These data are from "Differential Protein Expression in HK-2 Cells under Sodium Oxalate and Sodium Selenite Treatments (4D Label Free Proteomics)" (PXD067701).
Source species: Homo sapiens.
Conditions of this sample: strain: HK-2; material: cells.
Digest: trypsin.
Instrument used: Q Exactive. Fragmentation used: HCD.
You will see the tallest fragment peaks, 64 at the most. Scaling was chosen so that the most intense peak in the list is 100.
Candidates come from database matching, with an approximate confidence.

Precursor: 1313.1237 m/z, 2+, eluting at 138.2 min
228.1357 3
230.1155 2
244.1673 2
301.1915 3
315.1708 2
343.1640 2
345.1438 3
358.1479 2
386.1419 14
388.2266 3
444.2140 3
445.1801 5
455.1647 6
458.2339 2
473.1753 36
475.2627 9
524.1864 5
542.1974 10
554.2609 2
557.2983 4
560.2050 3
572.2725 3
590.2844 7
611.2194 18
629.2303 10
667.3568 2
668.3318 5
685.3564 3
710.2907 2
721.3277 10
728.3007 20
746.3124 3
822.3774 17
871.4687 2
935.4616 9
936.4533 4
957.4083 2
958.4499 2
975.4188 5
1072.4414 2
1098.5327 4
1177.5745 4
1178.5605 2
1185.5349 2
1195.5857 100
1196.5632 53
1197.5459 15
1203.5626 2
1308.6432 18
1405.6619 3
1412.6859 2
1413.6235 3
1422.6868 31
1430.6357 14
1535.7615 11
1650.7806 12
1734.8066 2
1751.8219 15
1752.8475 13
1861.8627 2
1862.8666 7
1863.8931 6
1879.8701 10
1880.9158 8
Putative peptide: C(pyrocam)ELSSSVQTDINLPYLTMDSSGPK
Reliability: 70%
Precursor neutral mass: 2624.233 Da
Marked peaks:
228.1357 3 internal VQ
230.1155 2 internal QT
244.1673 2 y2
301.1915 3 y3
315.1708 2 internal SVQ
343.1640 2 internal DIN
345.1438 3 internal QTD
358.1479 2 a3
386.1419 14 b3
388.2266 3 y4
444.2140 3 internal VQTD
445.1801 5 a4
455.1647 6 b4-18
458.2339 2 y5-17
473.1753 36 b4
475.2627 9 y5
524.1864 5 unassigned
542.1974 10 b5-18
554.2609 2 unassigned
557.2983 4 unassigned
560.2050 3 b5
572.2725 3 y6-18
590.2844 7 y6
611.2194 18 unassigned
629.2303 10 b6-18
667.3568 2 unassigned
668.3318 5 unassigned
685.3564 3 unassigned
710.2907 2 unassigned
721.3277 10 y7
728.3007 20 b7-18
746.3124 3 b7
822.3774 17 y8
871.4687 2 unassigned
935.4616 9 y9
936.4533 4 unassigned
957.4083 2 b9-18
958.4499 2 unassigned
975.4188 5 b9
1072.4414 2 b10-18
1098.5327 4 y10
1177.5745 4 y11-18
1178.5605 2 y11-17
1185.5349 2 b11-18
1195.5857 100 y11
1196.5632 53 unassigned
1197.5459 15 unassigned
1203.5626 2 unassigned
1308.6432 18 y12
1405.6619 3 y13-17
1412.6859 2 unassigned
1413.6235 3 b13-17
1422.6868 31 y13
1430.6357 14 b13
1535.7615 11 y14
1650.7806 12 y15
1734.8066 2 y16-17
1751.8219 15 y16
1752.8475 13 unassigned
1861.8627 2 unassigned
1862.8666 7 y17-17
1863.8931 6 unassigned
1879.8701 10 unassigned
1880.9158 8 unassigned